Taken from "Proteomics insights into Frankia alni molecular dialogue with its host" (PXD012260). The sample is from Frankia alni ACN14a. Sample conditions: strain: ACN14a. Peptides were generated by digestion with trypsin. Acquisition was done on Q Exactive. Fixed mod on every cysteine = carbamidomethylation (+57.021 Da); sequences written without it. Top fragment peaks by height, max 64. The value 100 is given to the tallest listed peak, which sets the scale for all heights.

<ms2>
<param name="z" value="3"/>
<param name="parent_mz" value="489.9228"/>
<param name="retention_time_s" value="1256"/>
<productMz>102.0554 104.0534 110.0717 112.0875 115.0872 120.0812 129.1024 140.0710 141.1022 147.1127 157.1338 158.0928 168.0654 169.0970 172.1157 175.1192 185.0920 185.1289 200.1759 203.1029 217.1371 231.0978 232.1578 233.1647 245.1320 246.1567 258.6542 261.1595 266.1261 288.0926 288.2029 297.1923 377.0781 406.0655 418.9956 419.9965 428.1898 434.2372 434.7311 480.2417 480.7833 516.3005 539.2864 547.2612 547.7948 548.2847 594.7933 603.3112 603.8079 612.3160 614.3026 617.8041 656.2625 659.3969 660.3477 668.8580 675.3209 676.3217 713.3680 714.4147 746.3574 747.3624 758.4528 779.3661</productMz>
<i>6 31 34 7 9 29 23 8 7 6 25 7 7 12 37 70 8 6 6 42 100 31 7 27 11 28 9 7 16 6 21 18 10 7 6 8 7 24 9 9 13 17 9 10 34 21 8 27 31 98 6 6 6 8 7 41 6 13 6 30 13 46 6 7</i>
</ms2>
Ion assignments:
175.1192  y1
516.3005  y4
258.6542  y4 2+
547.7948  y9 2+
612.3160  y10 2+
668.8580  y11 2+
245.1320  b2
158.0928  y1-NH3
614.3026  y5-NH3
713.3680  y6-NH3
539.2864  y9-NH3 2+
603.3112  y10-H2O 2+
603.8079  y10-NH3 2+
660.3477  y11-NH3 2+
217.1371  a2
102.0554  imm E
104.0534  imm M
110.0717  imm H
112.0875  imm R-NH3
Proposed sequence: MIENLHVDNARR
Probability correct: 99%
Precursor mass error: +3.6 ppm | Matched intensity: 45% | Bonds covered: 5 of 11 | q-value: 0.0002 | Organism: Frankia alni | Residues whose order the peaks leave open: N4-D8, N9-R11